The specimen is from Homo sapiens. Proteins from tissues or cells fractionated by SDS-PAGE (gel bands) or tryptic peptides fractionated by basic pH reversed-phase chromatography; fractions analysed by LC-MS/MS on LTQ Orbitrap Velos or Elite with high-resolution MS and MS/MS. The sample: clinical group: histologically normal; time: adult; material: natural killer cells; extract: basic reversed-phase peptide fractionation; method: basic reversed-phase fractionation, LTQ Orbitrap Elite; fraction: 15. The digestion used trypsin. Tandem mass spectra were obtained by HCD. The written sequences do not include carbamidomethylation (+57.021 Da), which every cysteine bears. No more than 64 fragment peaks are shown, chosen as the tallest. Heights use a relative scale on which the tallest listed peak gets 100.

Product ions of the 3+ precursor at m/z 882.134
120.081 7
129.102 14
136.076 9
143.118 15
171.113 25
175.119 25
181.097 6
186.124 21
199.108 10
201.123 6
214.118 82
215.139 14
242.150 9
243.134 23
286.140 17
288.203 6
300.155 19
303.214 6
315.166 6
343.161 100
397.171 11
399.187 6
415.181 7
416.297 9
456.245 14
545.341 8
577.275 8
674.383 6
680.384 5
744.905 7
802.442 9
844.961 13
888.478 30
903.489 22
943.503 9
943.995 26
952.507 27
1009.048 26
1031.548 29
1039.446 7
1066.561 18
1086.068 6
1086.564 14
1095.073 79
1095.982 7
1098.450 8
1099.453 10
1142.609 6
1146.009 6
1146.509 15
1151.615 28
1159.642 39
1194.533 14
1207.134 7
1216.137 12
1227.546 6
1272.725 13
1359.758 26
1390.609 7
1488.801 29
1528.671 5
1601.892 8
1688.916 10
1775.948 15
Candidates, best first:
#1 [+43.0058]-GIELGDIQSSIESIKQTQEEIKR: high
Modified residues: carbamylation on the N-terminus
Elemental formula: C111H190N32O42
Monoisotopic mass: 2643.3715 Da
Share of listed intensity explained: 85%
Species: Homo sapiens
Measured neutral mass: 2643.380 Da
Stretches of unproven order: G1-I2
Ions assigned: 343.16 b3; 214.12 b2; 1095.07 y19^2; 1159.64 y9; 888.48 y15^2; 1488.80 y12; 1031.55 y8; 1151.62 y20^2; 952.51 y16^2; 1359.76 y11; 1009.05 y17^2; 944.00 y16-NH3^2; 171.11 internal LG; 175.12 y1; 243.13 internal IE; 903.49 y7; 186.12 a2; 300.16 internal ELG; 1066.56 y18^2; 286.14 internal LGD; 143.12 internal LG-CO; 1775.95 y15; 456.25 b4; 1086.56 y19-NH3^2; 215.14 internal IE-CO; 844.96 y14^2; 1272.73 y10; 1216.14 y21^2; 1688.92 y14; 802.44 y6; 242.15 internal IQ; 416.30 y3; 943.50 y16-H2O^2; 1601.89 y13; 545.34 y4; 1207.13 y21-H2O^2; 744.91 y12^2; 415.18 internal ELGD; 201.12 internal SI; 1142.61 y9-NH3; 674.38 y5; 315.17 a3; 303.21 y2; 1086.07 y19-H2O^2; 680.38 y11^2